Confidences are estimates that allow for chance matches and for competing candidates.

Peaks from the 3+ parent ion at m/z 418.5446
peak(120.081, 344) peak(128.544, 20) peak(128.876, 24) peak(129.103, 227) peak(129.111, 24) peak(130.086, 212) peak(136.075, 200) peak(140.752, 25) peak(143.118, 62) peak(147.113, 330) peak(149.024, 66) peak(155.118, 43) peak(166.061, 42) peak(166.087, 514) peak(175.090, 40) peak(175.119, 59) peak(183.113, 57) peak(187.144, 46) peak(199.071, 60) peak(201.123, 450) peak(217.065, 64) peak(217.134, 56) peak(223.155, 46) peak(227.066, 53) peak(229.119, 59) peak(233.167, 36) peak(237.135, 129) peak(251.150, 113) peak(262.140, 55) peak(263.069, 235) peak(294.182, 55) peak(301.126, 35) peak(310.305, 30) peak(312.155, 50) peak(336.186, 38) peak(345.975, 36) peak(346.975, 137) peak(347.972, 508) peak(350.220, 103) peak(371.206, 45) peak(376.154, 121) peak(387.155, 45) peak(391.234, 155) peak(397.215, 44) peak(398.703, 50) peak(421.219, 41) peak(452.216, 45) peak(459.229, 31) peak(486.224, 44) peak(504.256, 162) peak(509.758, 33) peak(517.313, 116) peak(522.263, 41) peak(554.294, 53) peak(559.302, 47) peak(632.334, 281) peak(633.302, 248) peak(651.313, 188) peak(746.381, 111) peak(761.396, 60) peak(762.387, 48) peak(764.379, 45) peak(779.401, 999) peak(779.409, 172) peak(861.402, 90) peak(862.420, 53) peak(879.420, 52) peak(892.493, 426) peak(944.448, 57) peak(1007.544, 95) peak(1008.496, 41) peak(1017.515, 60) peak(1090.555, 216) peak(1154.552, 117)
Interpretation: VM[+15.9949]DLFDRVDK (prob. 99%)
Matched intensity: 42%; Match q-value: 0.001; Precursor neutral mass: 1252.612 Da
Peaks accounted for: y1 = 147.113, y2 = 262.140, y4 = 517.313, y5 = 632.334, y6 = 779.401, y7 = 892.493, y8(2+) = 504.256, y9 = 1154.552, y1-18 = 129.103, y1-17 = 130.086, y6-18 = 761.396, y6-17 = 762.387, y9-64 = 1090.555, b2-64 = 183.113, precursor-64(3+) = 397.215, int DRV = 371.206, int M[+15.9949]DL = 376.154, imm(F) = 120.081

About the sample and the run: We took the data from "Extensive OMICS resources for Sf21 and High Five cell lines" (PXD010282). Species listed for the study: Spodoptera frugiperda and Trichoplusia ni. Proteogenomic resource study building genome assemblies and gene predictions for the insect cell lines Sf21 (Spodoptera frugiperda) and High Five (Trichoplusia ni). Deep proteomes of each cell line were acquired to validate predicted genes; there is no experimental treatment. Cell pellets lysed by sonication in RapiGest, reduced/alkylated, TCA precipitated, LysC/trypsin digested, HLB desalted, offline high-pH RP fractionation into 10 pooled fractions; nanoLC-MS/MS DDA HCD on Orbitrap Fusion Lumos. Recorded for this sample: strain: High Five; material: cells; extract: tryptic peptides, high pH reversed-phase prefractionated; method: MaxQuant Andromeda peak list, HCD FTMS. Protease used: trypsin. Charge deconvolution was applied to those fragments whose charge was readable.